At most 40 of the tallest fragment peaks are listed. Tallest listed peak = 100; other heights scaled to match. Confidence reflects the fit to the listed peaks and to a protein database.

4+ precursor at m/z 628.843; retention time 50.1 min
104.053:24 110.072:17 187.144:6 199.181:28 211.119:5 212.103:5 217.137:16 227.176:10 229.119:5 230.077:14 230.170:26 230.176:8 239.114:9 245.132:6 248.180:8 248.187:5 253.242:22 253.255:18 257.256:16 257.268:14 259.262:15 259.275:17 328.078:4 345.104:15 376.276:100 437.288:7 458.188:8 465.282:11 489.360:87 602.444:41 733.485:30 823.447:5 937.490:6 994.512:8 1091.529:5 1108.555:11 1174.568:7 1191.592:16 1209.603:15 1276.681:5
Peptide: IITHPNFNGNTLDNDIMLIK[+229.1629], probability 99%
Modifications: a TMT 6/10/11-plex tag on K20; Molecular formula: C109[13C]4H183N28[15N]O33S; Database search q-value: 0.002
What each peak is: immonium M (104.053), immonium H (110.072), a2 (199.181), int(TH-28) (211.119), int(PN) (212.103), int(IM-28) (217.137), b2 (227.176), int(LD) (229.119), int(DN) (230.077), intact tag (230.170), int(TH) (239.114), int(IM) (245.132), int(DND) (345.104), y1 (376.276), a4 (437.288), int(LDND) (458.188), b4 (465.282), y2 (489.360), y3 (602.444), y4 (733.485), b7 (823.447), b8 (937.490), b9 (994.512), b10-17 (1091.529), b10 (1108.555), b11-18 (1191.592), b11 (1209.603)

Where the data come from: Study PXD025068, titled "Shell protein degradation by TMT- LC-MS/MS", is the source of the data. Organism: Spondylus gaederopus. Conditions of this sample: material: shell powder; extract: intracrystalline proteins, acid-soluble and acid-insoluble matrix combined; treatment: artificial ageing by heating at 110 °C; tmt channels: heating times 0, 1, 2, 4, 8, 16, 24, 48, 96, 240 h plus blank. Peptides were generated by digestion with trypsin. Measured on Q Exactive HF.